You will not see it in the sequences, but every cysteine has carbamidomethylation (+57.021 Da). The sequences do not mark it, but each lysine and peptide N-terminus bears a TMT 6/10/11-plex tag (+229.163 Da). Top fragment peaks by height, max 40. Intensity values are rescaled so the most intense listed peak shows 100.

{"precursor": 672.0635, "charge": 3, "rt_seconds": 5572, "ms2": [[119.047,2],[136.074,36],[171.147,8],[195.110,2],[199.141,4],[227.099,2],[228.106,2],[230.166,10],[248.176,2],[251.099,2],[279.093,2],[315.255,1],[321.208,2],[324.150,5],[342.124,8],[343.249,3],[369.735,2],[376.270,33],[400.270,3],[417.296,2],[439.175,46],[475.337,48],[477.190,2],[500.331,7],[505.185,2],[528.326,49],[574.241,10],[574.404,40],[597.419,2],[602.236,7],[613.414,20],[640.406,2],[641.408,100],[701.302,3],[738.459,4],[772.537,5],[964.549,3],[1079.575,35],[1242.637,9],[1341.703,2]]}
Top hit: LGQLPPEDYVVVVK, confident
PTMs: only the fixed ones | Chemical formula: C89[13C]8H158N18[15N]2O25 | Monoisotopic mass: 2013.1916 Da | Error: -11.4 ppm | Share of listed intensity explained: 95% | Bond coverage: 12 of 13 | Protein's organism: Mus musculus | Observed mass: 2013.169 Da
Fragment ions:
Imm-Y: 136.074
int. VV-CO: 171.147
int. PP: 195.110
int. VV: 199.141
int. PE: 227.099
cleaved tag: 230.166
int. DY-CO: 251.099
int. DY: 279.093
a1: 315.255
int. PPE: 324.150
int. PED: 342.124
b1: 343.249
y1: 376.270
b2: 400.270
int. PPED: 439.175
y2: 475.337
a3: 500.331
int. PEDY: 505.185
b3: 528.326
y3: 574.404
int. PPEDY: 602.236
a4: 613.414
b4: 641.408
int. PPEDYV: 701.302
b5: 738.459
y5: 772.537
b7: 964.549
b8: 1079.575
b9: 1242.637
b10: 1341.703

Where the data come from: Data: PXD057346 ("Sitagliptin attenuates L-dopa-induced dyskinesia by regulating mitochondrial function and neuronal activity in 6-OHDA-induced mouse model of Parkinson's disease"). Derived from Mus musculus. Sample details: run type: fraction series; material: striatum; mixed conditions: vehicle + L-dopa and sitagliptin + L-dopa; fraction: fraction 07. enzyme=trypsin. Mass spectrometer: Orbitrap Exploris 240. Fragmentation method: HCD.